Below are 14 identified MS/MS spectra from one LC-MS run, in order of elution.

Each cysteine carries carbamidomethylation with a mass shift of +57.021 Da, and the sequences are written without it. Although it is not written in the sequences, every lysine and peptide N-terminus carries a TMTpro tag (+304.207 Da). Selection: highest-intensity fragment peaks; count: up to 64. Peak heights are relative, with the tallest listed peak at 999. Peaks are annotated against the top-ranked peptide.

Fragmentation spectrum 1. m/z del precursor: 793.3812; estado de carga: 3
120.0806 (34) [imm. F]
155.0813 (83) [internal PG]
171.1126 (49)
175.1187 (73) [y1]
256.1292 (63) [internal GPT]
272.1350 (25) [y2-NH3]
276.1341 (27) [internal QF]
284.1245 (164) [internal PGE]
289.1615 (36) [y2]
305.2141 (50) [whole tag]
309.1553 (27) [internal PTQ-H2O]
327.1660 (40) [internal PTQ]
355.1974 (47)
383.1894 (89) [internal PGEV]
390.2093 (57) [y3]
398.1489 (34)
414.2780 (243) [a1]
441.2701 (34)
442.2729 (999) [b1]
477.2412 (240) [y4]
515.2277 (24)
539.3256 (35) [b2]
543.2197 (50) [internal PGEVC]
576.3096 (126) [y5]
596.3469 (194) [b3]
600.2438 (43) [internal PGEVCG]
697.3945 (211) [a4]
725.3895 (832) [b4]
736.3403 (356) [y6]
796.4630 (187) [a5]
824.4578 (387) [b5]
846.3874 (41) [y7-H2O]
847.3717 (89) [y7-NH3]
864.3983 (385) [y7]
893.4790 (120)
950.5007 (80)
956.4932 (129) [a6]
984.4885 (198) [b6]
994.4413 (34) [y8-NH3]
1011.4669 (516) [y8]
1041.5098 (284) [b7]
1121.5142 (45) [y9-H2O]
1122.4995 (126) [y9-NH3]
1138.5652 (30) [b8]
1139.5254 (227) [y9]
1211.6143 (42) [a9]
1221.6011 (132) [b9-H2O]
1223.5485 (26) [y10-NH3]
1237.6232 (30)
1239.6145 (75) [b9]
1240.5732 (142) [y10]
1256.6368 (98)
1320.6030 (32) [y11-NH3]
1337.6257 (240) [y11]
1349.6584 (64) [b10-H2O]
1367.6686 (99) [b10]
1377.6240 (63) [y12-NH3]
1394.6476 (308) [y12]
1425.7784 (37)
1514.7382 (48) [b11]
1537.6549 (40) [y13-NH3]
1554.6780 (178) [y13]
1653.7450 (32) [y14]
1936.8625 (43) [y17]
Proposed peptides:
* HPGEVCGPTQFQCVSTNR [99%]
Modifications: only the fixed ones; Share of listed intensity explained: 94%; From protein: Heparan sulfate proteoglycan 2 (Hspg2, F1LTJ5); Species: Rattus norvegicus; Precursor neutral mass: 2377.122 Da

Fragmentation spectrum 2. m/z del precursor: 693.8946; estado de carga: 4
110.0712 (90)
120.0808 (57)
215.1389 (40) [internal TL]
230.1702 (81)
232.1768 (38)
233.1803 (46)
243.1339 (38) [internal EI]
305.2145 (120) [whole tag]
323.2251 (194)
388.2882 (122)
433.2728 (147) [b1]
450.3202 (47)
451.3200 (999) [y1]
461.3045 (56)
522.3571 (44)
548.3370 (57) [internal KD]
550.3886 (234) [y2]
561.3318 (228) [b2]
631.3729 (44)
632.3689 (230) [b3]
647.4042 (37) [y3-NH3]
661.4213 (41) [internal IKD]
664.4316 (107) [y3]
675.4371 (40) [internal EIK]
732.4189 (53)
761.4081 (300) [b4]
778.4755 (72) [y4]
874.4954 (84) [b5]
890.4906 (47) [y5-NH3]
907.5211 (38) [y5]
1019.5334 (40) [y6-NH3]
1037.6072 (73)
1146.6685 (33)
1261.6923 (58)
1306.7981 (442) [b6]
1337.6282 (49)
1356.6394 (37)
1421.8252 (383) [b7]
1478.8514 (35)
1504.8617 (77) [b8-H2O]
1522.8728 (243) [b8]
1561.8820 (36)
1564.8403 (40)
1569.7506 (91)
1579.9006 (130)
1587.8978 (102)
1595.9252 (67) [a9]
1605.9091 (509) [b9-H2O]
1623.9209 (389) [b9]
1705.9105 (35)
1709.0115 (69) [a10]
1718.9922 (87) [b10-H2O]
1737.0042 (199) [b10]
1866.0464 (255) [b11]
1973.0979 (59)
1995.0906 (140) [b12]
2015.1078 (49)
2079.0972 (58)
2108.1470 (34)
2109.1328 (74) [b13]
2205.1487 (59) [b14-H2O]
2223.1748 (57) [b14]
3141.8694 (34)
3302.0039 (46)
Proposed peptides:
* QQAEIKDTTLEENNVK [99%]
Modifications: only the fixed ones; Share of listed intensity explained: 76%; From protein: Coiled coil domain containing 88A (Ccdc88a, A0ABK0LW68); Species: Rattus norvegicus; Precursor neutral mass: 2771.549 Da

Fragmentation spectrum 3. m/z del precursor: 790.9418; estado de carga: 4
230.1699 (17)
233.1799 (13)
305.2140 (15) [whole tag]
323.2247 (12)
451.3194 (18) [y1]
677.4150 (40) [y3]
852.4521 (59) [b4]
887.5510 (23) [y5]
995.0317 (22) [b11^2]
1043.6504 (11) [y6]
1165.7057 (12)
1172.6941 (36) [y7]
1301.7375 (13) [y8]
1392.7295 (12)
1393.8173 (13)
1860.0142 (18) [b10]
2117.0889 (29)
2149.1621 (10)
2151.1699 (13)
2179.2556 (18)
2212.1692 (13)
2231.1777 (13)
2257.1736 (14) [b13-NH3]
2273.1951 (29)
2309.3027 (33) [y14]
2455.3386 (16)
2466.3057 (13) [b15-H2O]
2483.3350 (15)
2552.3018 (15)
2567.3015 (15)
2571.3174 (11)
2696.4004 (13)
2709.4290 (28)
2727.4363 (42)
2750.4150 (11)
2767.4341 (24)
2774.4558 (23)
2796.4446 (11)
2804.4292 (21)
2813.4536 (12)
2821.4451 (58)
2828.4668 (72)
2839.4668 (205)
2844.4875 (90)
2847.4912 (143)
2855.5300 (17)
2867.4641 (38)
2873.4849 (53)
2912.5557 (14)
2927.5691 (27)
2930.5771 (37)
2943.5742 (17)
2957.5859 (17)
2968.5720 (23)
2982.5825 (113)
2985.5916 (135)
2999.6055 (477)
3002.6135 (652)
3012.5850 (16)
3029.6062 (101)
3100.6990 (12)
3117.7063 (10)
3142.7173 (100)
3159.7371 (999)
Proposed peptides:
* FREDEGFIKEEERPLPEK [90%]
Modifications: only the fixed ones; Share of listed intensity explained: 7%; From protein: Potassium voltage-gated channel subfamily A member 1 (Kcna1, P10499); Species: Rattus norvegicus; Precursor neutral mass: 3159.738 Da

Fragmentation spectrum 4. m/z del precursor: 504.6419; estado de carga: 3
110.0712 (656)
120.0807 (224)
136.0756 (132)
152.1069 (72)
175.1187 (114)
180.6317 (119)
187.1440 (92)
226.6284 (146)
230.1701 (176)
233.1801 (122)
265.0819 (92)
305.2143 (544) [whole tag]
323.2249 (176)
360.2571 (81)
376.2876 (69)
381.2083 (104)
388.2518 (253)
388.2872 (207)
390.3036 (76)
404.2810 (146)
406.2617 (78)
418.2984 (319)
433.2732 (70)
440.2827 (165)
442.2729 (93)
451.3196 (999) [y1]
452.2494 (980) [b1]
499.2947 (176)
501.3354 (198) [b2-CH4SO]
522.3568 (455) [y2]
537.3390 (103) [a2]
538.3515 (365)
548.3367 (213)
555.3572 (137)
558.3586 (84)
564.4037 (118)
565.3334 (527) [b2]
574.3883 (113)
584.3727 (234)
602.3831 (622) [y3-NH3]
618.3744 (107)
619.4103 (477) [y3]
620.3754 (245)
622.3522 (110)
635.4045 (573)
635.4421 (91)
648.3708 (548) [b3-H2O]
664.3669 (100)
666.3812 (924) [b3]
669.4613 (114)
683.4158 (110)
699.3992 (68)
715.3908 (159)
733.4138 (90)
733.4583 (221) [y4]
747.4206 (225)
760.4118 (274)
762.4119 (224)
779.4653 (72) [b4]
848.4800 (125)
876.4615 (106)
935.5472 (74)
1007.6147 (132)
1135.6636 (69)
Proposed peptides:
* M(ox)LTINPAK [99%]
Modifications: oxidation on M1; Share of listed intensity explained: 45%; Precursor neutral mass: 1510.904 Da

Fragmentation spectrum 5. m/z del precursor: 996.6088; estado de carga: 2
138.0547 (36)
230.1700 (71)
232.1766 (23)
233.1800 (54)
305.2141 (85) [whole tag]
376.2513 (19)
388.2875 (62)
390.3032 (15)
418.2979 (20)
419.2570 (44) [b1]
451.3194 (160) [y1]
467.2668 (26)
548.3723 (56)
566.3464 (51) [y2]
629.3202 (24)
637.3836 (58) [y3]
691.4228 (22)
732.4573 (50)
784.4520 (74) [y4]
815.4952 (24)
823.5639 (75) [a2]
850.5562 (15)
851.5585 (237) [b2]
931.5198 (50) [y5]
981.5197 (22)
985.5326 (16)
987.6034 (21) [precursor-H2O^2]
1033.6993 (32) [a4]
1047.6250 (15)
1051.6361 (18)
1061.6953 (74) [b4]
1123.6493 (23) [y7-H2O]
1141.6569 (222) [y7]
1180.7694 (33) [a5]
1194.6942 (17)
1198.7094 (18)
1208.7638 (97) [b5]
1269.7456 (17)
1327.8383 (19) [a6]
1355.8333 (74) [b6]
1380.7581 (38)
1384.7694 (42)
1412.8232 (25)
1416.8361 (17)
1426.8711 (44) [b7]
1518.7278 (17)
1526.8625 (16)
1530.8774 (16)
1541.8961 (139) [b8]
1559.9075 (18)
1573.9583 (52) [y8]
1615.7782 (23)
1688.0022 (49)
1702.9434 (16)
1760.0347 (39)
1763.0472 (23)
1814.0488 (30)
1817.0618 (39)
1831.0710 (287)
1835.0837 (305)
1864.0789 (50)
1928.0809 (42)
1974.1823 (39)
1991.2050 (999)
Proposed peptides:
* NKPLFFADK [99%]
Modifications: only the fixed ones; Share of listed intensity explained: 38%; Precursor neutral mass: 1991.203 Da

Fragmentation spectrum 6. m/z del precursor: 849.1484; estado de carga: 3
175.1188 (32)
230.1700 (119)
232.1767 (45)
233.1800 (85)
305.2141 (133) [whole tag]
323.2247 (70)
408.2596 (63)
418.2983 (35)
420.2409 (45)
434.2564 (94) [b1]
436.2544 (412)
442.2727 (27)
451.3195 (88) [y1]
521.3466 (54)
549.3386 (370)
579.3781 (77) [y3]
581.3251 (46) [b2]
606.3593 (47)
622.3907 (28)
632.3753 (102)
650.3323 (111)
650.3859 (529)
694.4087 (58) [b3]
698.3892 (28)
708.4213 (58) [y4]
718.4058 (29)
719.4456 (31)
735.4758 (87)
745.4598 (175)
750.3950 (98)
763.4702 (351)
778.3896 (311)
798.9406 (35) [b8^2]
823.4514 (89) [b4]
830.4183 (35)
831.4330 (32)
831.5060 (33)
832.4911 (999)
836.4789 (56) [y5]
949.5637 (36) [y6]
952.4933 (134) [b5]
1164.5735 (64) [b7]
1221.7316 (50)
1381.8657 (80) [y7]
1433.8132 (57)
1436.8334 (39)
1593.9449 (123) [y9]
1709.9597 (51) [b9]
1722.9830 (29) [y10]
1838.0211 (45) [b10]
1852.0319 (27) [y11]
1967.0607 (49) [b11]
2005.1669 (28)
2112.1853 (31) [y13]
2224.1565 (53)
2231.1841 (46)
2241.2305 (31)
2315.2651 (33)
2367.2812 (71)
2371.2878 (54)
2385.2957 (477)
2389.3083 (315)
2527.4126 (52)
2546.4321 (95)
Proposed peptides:
* EFLEEPDKLQEGAK [99%]
Modifications: only the fixed ones; Share of listed intensity explained: 20%; From protein: Similar to chromosome 13 open reading frame 7 (Predicted) (Obi1, A6HUB2); Species: Rattus norvegicus; Precursor neutral mass: 2544.423 Da

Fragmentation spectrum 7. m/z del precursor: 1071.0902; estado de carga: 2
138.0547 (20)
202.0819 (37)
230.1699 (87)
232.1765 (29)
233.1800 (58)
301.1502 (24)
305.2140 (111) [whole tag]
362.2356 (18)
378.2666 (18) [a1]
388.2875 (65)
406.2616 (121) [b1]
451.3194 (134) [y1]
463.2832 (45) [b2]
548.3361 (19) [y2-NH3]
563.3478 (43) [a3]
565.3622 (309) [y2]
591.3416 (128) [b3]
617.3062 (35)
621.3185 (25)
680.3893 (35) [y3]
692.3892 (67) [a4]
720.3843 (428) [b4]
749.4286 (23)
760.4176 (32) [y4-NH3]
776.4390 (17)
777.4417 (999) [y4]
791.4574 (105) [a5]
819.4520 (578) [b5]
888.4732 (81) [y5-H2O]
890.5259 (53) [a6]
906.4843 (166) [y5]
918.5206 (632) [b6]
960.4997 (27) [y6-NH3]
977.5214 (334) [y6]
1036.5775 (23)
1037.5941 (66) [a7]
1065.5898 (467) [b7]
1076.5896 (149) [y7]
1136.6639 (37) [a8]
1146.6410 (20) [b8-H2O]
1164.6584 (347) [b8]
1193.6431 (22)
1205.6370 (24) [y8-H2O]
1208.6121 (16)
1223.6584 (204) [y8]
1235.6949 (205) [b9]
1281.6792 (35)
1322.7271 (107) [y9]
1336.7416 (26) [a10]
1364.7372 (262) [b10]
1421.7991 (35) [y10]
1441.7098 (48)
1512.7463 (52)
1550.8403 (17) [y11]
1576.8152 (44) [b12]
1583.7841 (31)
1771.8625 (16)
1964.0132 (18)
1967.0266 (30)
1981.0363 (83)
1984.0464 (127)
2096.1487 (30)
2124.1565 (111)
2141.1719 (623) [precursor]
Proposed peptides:
* TGQEVVFVAEPDNK [99%]
Modifications: only the fixed ones; Share of listed intensity explained: 87%; From protein: Dolichyl-diphosphooligosaccharide--protein glycosyltransferase subunit 2 (Rpn2, P25235); Species: Rattus norvegicus; Precursor neutral mass: 2140.166 Da

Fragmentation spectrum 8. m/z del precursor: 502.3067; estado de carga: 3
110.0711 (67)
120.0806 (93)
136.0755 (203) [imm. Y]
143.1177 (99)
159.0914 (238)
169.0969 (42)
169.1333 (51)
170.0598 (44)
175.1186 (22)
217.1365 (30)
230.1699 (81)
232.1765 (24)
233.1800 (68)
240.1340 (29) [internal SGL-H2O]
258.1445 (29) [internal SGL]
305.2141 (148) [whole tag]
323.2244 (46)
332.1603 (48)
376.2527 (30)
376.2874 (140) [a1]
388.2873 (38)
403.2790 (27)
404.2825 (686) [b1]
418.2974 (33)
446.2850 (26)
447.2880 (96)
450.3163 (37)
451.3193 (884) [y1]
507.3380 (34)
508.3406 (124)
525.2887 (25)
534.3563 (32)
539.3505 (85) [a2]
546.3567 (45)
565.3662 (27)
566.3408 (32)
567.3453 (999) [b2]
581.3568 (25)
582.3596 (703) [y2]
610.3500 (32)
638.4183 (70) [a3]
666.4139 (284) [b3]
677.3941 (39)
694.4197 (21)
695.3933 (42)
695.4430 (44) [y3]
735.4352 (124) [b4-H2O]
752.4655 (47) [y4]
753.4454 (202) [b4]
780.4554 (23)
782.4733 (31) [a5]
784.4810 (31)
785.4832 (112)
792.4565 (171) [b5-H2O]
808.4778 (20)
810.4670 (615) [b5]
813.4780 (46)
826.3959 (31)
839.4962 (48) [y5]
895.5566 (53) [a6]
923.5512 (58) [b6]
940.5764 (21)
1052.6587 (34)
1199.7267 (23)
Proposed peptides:
* VYVSGLMK [99%]
Modifications: only the fixed ones; Share of listed intensity explained: 73%; Precursor neutral mass: 1503.898 Da

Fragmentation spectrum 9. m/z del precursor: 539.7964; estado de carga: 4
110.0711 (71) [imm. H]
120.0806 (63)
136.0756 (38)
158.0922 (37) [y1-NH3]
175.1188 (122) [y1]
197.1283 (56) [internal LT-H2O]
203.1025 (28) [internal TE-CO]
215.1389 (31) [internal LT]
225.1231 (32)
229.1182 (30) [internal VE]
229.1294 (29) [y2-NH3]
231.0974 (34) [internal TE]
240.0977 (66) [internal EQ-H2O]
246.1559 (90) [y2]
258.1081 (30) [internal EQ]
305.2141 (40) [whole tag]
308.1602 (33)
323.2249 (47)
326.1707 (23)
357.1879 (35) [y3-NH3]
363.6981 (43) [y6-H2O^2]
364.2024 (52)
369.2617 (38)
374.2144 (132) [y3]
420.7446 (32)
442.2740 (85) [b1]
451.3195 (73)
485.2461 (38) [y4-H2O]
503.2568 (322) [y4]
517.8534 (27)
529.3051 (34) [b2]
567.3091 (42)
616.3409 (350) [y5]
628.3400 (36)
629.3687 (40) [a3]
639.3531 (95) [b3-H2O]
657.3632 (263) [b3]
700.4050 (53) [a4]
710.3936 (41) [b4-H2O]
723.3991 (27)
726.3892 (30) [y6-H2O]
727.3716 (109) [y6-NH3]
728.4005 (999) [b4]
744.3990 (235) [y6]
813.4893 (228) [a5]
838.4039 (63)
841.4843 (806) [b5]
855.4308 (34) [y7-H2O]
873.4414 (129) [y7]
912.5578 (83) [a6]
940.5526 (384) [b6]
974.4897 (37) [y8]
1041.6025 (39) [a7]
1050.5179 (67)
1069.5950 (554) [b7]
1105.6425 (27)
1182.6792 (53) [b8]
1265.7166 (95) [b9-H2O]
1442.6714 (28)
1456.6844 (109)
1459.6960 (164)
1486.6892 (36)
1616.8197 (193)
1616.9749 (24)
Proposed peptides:
* HSQALVELTEQLEQAR [99%]
Modifications: only the fixed ones; Share of listed intensity explained: 83%; From protein: Myosin heavy chain 14 (Myh14, A0A8I6A9A3); Species: Rattus norvegicus; Precursor neutral mass: 2155.156 Da

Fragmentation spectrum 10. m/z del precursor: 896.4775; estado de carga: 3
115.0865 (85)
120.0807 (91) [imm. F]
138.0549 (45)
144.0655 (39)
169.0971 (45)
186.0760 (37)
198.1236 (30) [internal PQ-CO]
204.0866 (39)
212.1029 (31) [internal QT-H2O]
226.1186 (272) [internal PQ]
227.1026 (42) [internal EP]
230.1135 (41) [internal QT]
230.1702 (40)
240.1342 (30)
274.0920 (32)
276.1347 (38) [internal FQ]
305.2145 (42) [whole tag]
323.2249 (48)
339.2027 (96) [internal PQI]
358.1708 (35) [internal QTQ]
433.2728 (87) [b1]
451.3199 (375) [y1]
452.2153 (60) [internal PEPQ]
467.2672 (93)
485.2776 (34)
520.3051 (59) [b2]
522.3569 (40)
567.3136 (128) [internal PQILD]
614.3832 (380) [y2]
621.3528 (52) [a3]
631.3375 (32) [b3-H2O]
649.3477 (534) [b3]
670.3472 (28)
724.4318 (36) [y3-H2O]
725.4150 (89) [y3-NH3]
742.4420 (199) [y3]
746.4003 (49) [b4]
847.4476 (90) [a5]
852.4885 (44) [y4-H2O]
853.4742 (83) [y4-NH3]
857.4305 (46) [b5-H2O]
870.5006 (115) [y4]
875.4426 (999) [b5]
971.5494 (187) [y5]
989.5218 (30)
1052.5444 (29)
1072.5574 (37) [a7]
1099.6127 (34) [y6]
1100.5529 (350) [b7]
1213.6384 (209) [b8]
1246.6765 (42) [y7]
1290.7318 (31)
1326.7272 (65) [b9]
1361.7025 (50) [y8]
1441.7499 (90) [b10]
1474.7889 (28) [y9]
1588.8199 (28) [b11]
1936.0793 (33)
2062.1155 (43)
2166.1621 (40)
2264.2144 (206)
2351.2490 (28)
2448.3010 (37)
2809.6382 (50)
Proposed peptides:
* QSEPEPQILDFQTQQYK [99%]
Modifications: only the fixed ones; Share of listed intensity explained: 82%; From protein: Peroxisomal acyl-coenzyme A oxidase 1 (Acox1, P07872); Species: Rattus norvegicus; Precursor neutral mass: 2686.411 Da

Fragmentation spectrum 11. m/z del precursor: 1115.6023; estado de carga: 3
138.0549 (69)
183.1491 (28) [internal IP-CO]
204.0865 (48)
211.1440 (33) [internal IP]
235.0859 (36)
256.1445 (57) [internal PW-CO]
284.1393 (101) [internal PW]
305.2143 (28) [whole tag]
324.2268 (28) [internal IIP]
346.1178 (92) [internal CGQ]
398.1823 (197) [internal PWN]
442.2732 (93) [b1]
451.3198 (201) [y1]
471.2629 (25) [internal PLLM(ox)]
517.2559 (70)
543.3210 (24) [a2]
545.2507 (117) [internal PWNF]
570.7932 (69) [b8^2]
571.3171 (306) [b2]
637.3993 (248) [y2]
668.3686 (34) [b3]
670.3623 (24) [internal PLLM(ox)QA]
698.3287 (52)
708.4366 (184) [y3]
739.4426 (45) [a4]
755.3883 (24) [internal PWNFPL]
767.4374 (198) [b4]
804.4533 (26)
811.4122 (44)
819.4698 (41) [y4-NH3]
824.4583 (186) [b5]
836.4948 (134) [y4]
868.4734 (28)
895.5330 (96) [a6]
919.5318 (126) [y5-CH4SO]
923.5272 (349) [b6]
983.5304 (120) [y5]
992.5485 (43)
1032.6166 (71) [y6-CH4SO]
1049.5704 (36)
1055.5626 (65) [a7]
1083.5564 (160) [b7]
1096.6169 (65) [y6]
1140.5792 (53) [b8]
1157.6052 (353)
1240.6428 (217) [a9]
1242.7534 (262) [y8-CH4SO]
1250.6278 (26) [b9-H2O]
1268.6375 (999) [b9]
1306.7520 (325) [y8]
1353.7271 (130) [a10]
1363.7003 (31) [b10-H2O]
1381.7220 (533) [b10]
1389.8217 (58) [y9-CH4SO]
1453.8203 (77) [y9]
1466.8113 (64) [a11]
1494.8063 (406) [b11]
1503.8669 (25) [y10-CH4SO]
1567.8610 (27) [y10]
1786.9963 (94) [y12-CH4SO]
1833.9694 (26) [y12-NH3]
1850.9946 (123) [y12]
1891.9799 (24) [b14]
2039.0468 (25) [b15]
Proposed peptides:
* HEPVGVCGQIIPWNFPLLM(ox)QAWK [99%]
Modifications: oxidation on M19; Share of listed intensity explained: 90%; From protein: Aldehyde dehydrogenase, mitochondrial (Aldh2, P11884); Species: Rattus norvegicus; Precursor neutral mass: 3343.785 Da

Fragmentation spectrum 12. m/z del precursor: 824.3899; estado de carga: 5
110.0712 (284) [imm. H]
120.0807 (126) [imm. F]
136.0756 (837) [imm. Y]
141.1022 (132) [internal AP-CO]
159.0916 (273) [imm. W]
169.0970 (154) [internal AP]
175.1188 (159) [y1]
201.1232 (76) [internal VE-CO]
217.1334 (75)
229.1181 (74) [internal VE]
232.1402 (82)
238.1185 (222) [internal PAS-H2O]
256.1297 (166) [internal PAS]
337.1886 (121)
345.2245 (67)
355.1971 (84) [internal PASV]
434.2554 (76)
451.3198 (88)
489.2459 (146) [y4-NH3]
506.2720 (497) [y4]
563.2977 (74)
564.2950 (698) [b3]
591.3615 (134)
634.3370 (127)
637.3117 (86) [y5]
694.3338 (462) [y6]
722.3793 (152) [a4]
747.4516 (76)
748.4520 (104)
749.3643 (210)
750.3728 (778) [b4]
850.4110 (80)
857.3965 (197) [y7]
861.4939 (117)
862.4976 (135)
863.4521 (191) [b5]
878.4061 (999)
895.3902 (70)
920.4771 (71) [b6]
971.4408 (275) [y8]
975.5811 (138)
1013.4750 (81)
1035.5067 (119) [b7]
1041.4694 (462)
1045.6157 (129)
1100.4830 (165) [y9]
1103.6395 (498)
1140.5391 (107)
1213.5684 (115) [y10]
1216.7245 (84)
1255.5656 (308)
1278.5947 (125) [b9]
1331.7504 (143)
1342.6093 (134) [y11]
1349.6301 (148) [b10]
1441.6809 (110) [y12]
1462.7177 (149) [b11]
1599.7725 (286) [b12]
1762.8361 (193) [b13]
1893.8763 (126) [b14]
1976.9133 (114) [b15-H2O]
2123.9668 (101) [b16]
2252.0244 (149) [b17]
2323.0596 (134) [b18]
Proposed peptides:
* GSDWLGDQDAIHYMTEQAPASVVELENYGMPFSR [99%]
Modifications: only the fixed ones; Share of listed intensity explained: 64%; From protein: Succinate dehydrogenase [ubiquinone] flavoprotein subunit, mitochondrial (Sdha, Q920L2); Species: Rattus norvegicus; Precursor neutral mass: 4116.913 Da
Further peaks fit a co-eluting peptide: EEADEYVDIGALNGVFVLGR [z=3] - y2 232.1402, y3 345.2245, b2 563.2977, y5 591.3615, b3 634.3370, y7 747.4516, b4 749.3643, y8 861.4939, b5 878.4061, b6 1041.4694, y10 1045.6157, b7 1140.5391, b8 1255.5656

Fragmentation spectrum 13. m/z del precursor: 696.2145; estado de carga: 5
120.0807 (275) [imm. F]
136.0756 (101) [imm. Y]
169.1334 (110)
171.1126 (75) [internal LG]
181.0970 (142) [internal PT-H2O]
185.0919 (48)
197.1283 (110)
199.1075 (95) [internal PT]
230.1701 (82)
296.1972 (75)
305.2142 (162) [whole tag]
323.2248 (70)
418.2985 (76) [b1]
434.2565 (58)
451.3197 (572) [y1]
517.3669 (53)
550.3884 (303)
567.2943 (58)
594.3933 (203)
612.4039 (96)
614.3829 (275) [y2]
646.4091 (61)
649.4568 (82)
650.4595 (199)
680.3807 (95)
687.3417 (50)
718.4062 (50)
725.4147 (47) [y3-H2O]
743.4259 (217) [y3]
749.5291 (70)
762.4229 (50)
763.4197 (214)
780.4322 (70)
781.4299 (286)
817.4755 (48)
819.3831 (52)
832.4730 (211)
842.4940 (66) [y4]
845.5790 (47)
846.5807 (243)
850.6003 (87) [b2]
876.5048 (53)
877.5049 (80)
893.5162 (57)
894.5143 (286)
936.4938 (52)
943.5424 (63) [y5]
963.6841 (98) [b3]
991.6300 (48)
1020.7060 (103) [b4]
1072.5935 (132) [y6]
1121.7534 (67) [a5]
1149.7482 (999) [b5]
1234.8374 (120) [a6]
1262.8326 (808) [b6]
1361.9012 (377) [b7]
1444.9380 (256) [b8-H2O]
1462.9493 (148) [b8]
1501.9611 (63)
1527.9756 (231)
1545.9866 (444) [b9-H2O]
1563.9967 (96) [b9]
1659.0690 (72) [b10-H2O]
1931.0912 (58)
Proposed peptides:
* LKLGEIVTTIPTIGFNVETVEYK [99%]
Modifications: only the fixed ones; Share of listed intensity explained: 60%; Precursor neutral mass: 3476.036 Da

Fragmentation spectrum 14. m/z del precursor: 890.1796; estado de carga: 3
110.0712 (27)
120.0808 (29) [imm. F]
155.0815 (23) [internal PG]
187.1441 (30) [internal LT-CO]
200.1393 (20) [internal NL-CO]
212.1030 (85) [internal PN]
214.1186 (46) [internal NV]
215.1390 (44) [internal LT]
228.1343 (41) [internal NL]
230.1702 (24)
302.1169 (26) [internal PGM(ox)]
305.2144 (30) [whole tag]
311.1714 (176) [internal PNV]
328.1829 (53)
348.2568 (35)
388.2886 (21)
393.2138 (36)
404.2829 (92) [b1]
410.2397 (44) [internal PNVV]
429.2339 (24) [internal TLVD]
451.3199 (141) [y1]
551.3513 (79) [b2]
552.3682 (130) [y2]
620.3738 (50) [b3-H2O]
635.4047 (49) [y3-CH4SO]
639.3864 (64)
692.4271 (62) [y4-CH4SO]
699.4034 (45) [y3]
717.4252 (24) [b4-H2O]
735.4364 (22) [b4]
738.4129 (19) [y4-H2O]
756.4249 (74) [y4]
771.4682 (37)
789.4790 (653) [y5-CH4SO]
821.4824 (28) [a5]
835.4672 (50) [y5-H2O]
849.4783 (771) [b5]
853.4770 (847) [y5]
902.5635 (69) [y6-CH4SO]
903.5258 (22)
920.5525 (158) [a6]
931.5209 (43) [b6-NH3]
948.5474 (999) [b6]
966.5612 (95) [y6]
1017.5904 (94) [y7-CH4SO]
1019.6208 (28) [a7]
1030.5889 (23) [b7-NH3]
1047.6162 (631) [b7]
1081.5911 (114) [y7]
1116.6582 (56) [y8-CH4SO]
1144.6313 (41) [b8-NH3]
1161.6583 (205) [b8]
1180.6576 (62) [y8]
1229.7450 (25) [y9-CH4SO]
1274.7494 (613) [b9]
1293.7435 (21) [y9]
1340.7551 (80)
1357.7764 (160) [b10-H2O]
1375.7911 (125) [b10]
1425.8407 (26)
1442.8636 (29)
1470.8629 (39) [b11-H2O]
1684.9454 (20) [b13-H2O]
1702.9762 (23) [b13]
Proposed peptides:
* VFSPNVVNLTLVDLPGM(ox)TK [99%]
Modifications: oxidation on M17; Share of listed intensity explained: 94%; From protein: Dynamin-1-like protein (Dnm1l, O35303); Species: Rattus norvegicus; Precursor neutral mass: 2667.517 Da

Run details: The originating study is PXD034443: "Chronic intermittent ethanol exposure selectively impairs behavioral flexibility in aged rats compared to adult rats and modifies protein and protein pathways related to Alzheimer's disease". The specimen is from Rattus norvegicus. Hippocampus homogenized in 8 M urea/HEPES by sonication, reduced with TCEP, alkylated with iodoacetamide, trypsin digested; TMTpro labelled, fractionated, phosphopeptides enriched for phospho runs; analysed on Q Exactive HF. Recorded for this sample: material: hippocampus; time: aged (70 weeks old at start); tmt mix: ethanol gavage and water gavage rats; fraction: 20. The digesting enzyme was trypsin. The mass spectrometer was Q Exactive HF.